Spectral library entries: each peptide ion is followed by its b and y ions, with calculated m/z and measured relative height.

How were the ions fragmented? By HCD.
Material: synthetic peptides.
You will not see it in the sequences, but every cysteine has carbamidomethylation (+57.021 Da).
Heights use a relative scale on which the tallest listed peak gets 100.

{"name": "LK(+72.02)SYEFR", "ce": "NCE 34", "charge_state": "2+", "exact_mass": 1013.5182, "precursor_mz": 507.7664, "msms": [[175.119,11,"y1"],[314.207,10,"b2"],[322.187,22,"y2"],[401.239,3,"b3"],[451.224,7,"y6++"],[451.230,7,"y3"],[614.293,13,"y4"],[701.325,100,"y5"],[901.441,32,"y6"]]}

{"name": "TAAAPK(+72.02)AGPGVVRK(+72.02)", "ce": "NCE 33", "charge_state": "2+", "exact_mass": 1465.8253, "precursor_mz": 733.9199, "msms": [[173.092,5,"b2"],[244.129,38,"b3"],[315.166,7,"b4"],[375.235,7,"y2"],[412.219,10,"b5"],[576.840,17,"y10++"],[784.468,100,"y7"],[855.505,51,"y8"],[1055.621,13,"y9"],[1152.674,39,"y10"]]}

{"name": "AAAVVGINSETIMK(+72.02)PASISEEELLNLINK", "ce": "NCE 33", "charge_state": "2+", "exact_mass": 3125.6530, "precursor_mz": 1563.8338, "msms": [[143.081,13,"b2"],[147.113,8,"y1"],[214.119,56,"b3"],[261.156,33,"y2"],[313.187,74,"b4"],[374.240,18,"y3"],[412.255,29,"b5"],[469.277,49,"b6"],[487.324,17,"y4"],[582.361,28,"b7"],[601.367,36,"y5"],[696.404,5,"b8"],[714.451,28,"y6"],[783.436,8,"b9"],[827.535,25,"y7"],[912.479,7,"b10"],[956.578,14,"y8"],[1013.526,7,"b11"],[1085.620,13,"y9"],[1214.663,6,"y10"],[1257.651,5,"b13"],[1301.695,29,"y11"],[1414.779,6,"y12"],[1501.811,10,"y13"],[1669.901,100,"y15"],[1870.017,11,"y16"]]}

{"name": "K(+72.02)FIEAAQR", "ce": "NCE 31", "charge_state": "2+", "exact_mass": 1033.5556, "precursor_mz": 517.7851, "msms": [[175.119,18,"y1"],[303.178,5,"y2"],[331.181,1,"b5++"],[344.193,1,"y6++"],[348.192,39,"b2"],[374.215,11,"y3"],[417.727,1,"y7++"],[445.252,30,"y4"],[461.276,17,"b3"],[574.294,57,"y5"],[590.318,1,"b4"],[661.356,2,"b5"],[687.378,100,"y6"],[732.393,1,"b6"],[834.447,35,"y7"],[860.451,1,"b7"]]}

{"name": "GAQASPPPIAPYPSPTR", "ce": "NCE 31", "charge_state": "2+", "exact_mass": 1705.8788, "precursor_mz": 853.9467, "msms": [[129.066,13,"b2"],[175.119,61,"y1"],[257.124,41,"b3"],[328.162,22,"b4"],[415.194,18,"b5"],[444.732,2,"y8++"],[460.251,1,"y4"],[512.246,8,"b6"],[549.801,4,"y10++"],[557.304,5,"y5"],[598.327,67,"y11++"],[609.299,2,"b7"],[646.854,100,"y12++"],[690.370,1,"y13++"],[720.367,3,"y6"],[817.420,19,"y7"],[888.457,15,"y8"],[1001.541,2,"y9"],[1098.594,25,"y10"],[1195.647,37,"y11"],[1247.642,1,"b13"],[1292.700,87,"y12"],[1379.732,25,"y13"],[1450.769,12,"y14"]]}